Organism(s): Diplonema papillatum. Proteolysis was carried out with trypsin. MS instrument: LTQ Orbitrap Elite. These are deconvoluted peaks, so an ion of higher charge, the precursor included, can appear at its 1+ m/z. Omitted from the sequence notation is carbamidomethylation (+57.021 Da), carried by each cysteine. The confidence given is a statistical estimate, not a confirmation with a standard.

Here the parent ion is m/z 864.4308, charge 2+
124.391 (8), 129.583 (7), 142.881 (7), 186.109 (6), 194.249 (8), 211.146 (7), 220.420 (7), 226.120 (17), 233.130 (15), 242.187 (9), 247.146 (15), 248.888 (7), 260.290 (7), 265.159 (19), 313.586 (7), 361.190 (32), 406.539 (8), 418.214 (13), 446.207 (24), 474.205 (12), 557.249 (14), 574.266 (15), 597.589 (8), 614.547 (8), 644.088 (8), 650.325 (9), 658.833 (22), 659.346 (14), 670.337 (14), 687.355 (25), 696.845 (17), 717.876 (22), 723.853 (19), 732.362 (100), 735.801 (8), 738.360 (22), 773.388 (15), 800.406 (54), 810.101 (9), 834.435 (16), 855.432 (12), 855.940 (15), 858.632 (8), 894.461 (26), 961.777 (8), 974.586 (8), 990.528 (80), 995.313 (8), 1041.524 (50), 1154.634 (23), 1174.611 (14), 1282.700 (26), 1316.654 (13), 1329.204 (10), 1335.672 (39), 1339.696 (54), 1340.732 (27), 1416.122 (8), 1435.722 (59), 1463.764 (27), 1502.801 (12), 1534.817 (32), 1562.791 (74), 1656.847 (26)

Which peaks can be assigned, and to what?
265.159 y2 +VF, 738.360 y6, 894.461 y7 +R, 1041.524 y8 +F, 1154.634 y9 +I, 1339.696 y11 +GQ, 670.337 y11++, 800.406 y13++ +PY, 1656.847 y14 +G, 226.120 b3 +AGP, 446.207 b5 +YG, 574.266 b6 +Q, 687.355 b7 +I, 834.435 b8 +F, 990.528 b9 +R, 1316.654 b12 +PDN, 658.833 b12++, 732.362 b13++ +F, 1562.791 b14 +V, 247.146 y2-H2O, 557.249 b6-NH3, 650.325 b12-NH3++, 723.853 b13-NH3++, 773.388 b14-NH3++, 418.214 a5, 855.432 p-H2O++, 855.940 p-NH3++, 361.190 NFV internal, 474.205 PDNF internal

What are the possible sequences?
AGPYGQIFRPDNFVF [almost certain, 99%]

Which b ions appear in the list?
b3, b5, b6, b7, b8, b9, b12, b13 and b14.